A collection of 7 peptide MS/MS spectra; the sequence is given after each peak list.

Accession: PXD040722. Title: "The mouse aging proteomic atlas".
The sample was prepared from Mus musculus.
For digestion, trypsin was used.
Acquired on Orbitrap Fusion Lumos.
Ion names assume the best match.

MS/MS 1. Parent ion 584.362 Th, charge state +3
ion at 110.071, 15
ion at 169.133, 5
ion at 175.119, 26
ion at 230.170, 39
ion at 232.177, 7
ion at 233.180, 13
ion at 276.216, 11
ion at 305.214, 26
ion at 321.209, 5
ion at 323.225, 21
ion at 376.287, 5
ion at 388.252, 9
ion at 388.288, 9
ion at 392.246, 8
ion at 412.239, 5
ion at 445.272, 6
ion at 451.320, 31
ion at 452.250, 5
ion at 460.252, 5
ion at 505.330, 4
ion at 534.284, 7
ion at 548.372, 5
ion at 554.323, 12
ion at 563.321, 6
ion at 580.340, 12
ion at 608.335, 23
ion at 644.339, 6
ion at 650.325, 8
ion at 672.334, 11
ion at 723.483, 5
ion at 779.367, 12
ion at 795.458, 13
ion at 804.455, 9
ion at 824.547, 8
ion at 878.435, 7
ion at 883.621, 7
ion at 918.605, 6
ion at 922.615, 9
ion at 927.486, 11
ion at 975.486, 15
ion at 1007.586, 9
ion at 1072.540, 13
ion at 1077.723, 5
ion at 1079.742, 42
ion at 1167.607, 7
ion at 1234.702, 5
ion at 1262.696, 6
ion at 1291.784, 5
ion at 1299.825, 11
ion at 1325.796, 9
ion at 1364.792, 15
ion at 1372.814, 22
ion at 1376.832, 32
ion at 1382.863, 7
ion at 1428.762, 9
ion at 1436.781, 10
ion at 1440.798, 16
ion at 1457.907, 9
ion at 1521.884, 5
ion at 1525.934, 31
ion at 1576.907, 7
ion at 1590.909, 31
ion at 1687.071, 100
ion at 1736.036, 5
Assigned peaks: whole tag at 305.214, b2-64 at 445.272, y1 at 451.320, b1 at 452.250, b3-64 at 608.335, a3 at 644.339, b3 at 672.334, b5-64 at 804.455, y2 at 883.621, y4 at 1079.742, y6 at 1299.825
Proposed peptides:
1) [TMTpro]-M[Oxidation]GYPVK[TMTpro]K[TMTpro], probability 90%
Modifications: a TMTpro tag on the N-terminus, oxidation on M1, a TMTpro tag on K6 and a TMTpro tag on K7
Intensity explained: 21%
Bonds covered: 4 of 6
Species: Mus musculus

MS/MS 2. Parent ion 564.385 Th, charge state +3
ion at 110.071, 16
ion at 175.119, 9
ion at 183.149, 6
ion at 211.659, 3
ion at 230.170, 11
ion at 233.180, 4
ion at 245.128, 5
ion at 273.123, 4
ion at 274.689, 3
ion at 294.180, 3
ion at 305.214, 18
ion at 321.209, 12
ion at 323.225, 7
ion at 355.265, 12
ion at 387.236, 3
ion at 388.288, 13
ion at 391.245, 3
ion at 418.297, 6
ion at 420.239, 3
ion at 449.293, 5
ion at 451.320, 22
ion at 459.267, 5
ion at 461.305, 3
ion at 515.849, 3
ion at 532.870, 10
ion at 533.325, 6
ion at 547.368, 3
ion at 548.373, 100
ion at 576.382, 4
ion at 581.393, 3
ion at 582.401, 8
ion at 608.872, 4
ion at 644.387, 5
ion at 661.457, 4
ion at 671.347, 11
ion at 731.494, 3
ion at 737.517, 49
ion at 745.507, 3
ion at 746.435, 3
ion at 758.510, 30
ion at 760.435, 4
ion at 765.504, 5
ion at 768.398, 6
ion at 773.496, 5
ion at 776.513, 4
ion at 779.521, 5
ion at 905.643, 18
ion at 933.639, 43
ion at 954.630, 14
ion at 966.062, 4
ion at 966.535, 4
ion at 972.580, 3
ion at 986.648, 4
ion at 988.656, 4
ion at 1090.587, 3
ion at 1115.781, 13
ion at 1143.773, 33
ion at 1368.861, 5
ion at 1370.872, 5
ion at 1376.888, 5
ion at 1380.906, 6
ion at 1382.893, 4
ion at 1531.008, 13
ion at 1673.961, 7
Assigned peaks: y2^2 at 274.689, int PVP at 294.180, whole tag at 305.214, y1 at 451.320, b4^2 at 515.849, y2 at 548.373, y3 at 661.457, b1 at 737.517, y4 at 758.510, a3 at 905.643, b3 at 933.639, y6 at 954.630, a5 at 1115.781, b5 at 1143.773
Proposed peptides:
1) [TMTpro]-K[TMTpro]PVPIPK[TMTpro], probability 95%
Modifications: a TMTpro tag on the N-terminus, a TMTpro tag on K1 and a TMTpro tag on K7
Intensity explained: 55%
Bonds covered: 5 of 6

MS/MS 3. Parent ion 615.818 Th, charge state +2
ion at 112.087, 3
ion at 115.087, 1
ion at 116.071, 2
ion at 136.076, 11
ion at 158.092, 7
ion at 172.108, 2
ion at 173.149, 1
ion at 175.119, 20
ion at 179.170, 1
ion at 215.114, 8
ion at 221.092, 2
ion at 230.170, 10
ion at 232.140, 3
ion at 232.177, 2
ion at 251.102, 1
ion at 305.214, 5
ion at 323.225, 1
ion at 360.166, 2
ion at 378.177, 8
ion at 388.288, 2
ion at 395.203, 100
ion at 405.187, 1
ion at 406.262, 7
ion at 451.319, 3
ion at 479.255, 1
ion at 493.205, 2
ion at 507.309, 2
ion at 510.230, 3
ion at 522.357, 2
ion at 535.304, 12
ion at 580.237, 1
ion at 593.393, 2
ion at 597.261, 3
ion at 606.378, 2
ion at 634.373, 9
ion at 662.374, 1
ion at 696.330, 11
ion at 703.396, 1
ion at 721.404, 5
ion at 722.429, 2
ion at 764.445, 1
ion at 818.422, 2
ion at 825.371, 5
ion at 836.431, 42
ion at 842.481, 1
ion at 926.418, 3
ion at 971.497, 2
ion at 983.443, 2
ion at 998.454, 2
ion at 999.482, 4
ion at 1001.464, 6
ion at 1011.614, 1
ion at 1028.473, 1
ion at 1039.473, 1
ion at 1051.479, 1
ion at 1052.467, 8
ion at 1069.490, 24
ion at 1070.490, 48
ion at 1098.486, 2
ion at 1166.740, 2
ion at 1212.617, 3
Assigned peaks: imm(R-17) at 112.087, imm(Y) at 136.076, y1-17 at 158.092, y1 at 175.119, y2-17 at 215.114, int YG at 221.092, y2 at 232.140, whole tag at 305.214, y3-17 at 378.177, y3 at 395.203, b1 at 406.262, y4-17 at 493.205, a2 at 507.309, y4 at 510.230, b2 at 535.304, y5-17 at 580.237, y5 at 597.261, a3 at 606.378, b3 at 634.373, y6 at 696.330, b4-18 at 703.396, b4 at 721.404, b5-18 at 818.422, y7 at 825.371, b5 at 836.431
Proposed peptides:
1) [TMTpro]-TEVSDYGR, probability 99%
Modifications: a TMTpro tag on the N-terminus
Intensity explained: 65%
Bonds covered: 7 of 7
Species: Mus musculus

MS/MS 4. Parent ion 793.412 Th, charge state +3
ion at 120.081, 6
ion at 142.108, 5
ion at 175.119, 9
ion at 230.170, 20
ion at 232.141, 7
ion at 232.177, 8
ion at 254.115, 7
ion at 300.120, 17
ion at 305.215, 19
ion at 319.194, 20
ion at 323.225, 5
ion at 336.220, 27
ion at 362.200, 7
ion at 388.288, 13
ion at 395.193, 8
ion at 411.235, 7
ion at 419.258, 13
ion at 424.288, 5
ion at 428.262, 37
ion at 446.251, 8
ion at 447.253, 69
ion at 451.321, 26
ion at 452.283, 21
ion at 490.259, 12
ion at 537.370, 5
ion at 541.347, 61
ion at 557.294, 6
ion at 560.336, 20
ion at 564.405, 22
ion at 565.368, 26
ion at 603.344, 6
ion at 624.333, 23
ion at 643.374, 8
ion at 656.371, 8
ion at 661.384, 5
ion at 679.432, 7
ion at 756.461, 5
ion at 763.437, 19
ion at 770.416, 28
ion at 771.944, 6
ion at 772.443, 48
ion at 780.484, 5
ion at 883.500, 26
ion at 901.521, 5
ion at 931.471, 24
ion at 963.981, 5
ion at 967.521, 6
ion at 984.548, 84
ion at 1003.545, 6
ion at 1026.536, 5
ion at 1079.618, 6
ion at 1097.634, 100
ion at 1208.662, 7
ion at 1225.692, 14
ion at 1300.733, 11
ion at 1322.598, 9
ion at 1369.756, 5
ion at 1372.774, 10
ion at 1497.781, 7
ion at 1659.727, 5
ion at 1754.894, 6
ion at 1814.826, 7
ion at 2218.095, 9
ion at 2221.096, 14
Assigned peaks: imm(F) at 120.081, whole tag at 305.215, a1 at 424.288, y1 at 451.321, b1 at 452.283, y2 at 564.405, b3 at 624.333, y3 at 679.432, y4 at 780.484, y11^2 at 963.981, y8 at 1322.598, y9 at 1754.894, b10 at 1814.826
Proposed peptides:
1) [+304.2071]-FGDK[+304.2071]PC[+45.9877]C[+45.9877]FTDLK[+304.2071], probability 90%
Species: Mus musculus

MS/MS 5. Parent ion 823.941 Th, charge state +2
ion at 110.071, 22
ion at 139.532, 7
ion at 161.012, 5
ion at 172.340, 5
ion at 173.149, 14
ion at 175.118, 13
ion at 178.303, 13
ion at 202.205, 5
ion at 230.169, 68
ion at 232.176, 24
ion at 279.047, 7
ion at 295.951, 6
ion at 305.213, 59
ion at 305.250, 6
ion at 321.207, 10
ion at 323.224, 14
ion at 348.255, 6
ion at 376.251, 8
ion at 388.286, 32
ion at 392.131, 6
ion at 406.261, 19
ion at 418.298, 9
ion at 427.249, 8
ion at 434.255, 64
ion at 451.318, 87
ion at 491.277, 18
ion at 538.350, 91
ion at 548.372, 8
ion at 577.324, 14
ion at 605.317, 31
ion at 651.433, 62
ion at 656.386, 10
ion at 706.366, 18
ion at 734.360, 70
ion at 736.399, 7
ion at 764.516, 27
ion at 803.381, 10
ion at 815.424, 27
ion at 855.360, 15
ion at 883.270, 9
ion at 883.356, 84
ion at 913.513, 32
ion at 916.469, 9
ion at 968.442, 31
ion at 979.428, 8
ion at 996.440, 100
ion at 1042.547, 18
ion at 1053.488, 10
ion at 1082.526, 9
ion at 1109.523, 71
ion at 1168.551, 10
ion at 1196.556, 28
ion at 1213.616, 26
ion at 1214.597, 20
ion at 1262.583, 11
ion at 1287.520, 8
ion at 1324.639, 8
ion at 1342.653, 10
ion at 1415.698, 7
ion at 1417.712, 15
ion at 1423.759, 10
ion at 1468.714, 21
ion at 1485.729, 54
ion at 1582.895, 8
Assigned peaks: int EC[+45.9877] at 279.047, whole tag at 305.213, int EC[+45.9877]L at 392.131, a1 at 406.261, b1 at 434.255, y1 at 451.318, b2 at 491.277, y2 at 538.350, a3 at 577.324, b3 at 605.317, y3 at 651.433, a4 at 706.366, b4 at 734.360, y4 at 764.516, prec-17^2 at 815.424, a5 at 855.360, b5 at 883.356, y5 at 913.513, a6 at 968.442, b6 at 996.440, y6 at 1042.547, b7 at 1109.523, b8 at 1196.556, y8 at 1213.616
Proposed peptides:
1) [+304.2071]-EGNEC[+45.9877]LLSK[+304.2071], probability 90%
Species: Mus musculus

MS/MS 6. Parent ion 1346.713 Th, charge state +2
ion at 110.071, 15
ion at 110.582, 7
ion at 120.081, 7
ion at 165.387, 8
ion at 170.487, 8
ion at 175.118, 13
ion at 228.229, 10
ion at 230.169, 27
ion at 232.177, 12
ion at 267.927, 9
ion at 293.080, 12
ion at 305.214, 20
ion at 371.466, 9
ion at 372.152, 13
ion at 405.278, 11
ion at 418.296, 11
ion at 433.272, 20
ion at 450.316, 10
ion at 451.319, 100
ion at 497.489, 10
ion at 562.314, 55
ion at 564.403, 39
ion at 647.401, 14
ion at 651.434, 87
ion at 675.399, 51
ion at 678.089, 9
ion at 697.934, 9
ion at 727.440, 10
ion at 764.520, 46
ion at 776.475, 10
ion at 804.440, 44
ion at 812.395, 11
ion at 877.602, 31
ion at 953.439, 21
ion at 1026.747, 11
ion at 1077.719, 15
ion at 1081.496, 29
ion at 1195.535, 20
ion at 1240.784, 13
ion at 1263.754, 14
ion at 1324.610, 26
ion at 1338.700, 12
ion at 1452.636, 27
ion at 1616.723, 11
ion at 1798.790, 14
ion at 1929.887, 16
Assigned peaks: whole tag at 305.214, int NQE at 372.152, a1 at 405.278, b1 at 433.272, y1 at 451.319, b2 at 562.314, y2 at 564.403, a3 at 647.401, y3 at 651.434, b3 at 675.399, y4 at 764.520, b4 at 804.440, y5 at 877.602, b5 at 953.439, y7 at 1077.719, b6 at 1081.496, b7 at 1195.535, y8 at 1240.784, b9 at 1452.636, b12-17 at 1798.790
Proposed peptides:
1) [+304.2071]-QEIEC[+45.9877]QNQEYSLLLSIK[+304.2071], probability 90%
Species: Homo sapiens

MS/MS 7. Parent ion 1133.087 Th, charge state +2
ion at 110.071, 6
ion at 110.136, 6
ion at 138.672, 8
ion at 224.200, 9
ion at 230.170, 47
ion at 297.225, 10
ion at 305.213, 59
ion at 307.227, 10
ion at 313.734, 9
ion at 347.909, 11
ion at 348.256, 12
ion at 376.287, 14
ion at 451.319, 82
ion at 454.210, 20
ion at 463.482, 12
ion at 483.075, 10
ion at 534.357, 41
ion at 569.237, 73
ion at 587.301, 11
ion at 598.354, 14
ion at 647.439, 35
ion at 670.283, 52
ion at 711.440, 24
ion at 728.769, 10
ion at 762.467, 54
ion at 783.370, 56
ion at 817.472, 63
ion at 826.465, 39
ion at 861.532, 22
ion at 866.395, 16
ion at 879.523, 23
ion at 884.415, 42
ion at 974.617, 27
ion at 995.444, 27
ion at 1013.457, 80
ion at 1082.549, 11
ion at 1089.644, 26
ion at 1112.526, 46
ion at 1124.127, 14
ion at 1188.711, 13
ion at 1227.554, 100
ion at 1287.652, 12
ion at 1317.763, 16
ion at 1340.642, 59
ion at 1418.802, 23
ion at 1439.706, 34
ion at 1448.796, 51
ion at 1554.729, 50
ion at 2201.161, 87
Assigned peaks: whole tag at 305.213, y1 at 451.319, b1 at 454.210, y2-64 at 534.357, b2 at 569.237, y2 at 598.354, y3-64 at 647.439, b3 at 670.283, y3 at 711.440, y4-64 at 762.467, b4 at 783.370, y4 at 826.465, y5-64 at 861.532, b5 at 884.415, y6-64 at 974.617, b6-18 at 995.444, b6 at 1013.457, y7-64 at 1089.644, b7 at 1112.526, y8-64 at 1188.711, b8 at 1227.554, y9-64 at 1317.763, b9 at 1340.642, y10-64 at 1418.802, b10 at 1439.706, b11 at 1554.729
Proposed peptides:
1) [+304.2071]-C[+45.9877]DTLTEVDLVDLM[+15.9949]K[+304.2071], probability 90%
Species: Mus musculus